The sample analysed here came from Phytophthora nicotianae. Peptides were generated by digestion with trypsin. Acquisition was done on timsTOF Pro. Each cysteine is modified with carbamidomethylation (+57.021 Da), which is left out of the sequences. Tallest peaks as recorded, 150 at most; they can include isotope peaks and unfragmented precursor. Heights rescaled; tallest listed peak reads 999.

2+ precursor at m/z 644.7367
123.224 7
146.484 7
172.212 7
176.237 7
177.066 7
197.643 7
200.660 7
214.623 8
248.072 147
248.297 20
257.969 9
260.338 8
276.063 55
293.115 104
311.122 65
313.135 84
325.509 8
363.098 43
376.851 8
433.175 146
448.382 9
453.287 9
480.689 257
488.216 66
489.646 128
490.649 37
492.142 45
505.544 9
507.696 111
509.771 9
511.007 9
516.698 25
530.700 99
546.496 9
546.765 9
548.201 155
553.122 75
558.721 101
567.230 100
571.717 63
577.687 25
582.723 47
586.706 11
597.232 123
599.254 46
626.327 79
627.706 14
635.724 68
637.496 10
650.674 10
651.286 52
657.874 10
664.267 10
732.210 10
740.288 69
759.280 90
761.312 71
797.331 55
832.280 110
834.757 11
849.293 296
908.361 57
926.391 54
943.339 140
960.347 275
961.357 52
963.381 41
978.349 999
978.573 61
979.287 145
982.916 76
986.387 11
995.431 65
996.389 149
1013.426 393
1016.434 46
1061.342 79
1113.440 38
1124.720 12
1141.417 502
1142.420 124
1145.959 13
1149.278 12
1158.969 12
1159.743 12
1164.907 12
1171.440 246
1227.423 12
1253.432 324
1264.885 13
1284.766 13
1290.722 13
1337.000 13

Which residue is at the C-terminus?
That is glutamate (E).

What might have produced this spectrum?
DCSEKNDEYE
Certainty: 99%

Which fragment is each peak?
311.122 [y2], 797.331 [y6], 926.391 [y7], 1013.426 [y8], 276.063 [b2], 363.098 [b3], 492.142 [b4], 849.293 [b7], 978.349 [b8], 1141.417 [b9], 293.115 [y2-H2O], 908.361 [y7-H2O], 996.389 [y8-NH3], 832.280 [b7-NH3], 960.347 [b8-H2O], 248.072 [a2], 635.724 [precursor-H2O^2], 961.357 [b8-H2O 13C], 1142.420 [b9 13C]

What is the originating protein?
MARVEL domain-containing protein (L915_10788, W2GPH2), residues 183 to 192 (other genes whose proteins hold it: 3).

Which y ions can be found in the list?
y2, y6, y7 and y8.

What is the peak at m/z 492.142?
At m/z 492.142 the ion is b4, which denotes the first 4 residues (DCSE), charge 1+.